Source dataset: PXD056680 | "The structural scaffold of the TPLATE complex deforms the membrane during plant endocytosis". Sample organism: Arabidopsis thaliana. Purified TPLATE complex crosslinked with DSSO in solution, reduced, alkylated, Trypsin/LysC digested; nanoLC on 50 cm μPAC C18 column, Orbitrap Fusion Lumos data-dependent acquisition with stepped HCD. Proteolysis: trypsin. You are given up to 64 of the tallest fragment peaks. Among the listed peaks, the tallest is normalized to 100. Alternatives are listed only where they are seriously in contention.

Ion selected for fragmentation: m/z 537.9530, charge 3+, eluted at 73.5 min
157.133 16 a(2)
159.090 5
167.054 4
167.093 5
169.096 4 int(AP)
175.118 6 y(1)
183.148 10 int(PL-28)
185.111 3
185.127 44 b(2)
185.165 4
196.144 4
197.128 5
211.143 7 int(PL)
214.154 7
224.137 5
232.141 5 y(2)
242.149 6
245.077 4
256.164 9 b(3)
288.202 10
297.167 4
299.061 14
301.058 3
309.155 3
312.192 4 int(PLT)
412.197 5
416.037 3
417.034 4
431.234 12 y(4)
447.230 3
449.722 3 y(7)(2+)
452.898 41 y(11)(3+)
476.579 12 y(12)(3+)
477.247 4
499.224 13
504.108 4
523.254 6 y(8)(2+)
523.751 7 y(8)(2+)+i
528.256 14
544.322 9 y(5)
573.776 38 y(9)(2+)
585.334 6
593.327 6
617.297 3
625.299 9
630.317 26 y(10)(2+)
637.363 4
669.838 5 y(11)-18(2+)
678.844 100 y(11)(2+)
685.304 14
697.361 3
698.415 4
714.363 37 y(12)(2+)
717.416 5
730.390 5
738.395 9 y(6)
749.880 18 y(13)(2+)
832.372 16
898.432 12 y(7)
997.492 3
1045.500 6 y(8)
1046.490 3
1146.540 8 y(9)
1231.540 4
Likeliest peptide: IAAPLTFC[Carbamidomethyl]H[Carbamidomethyl]IAQGR, probability 90%
Error: +1.3 ppm
Explained intensity: 67%
Residues the ladder does not order: A11-Q12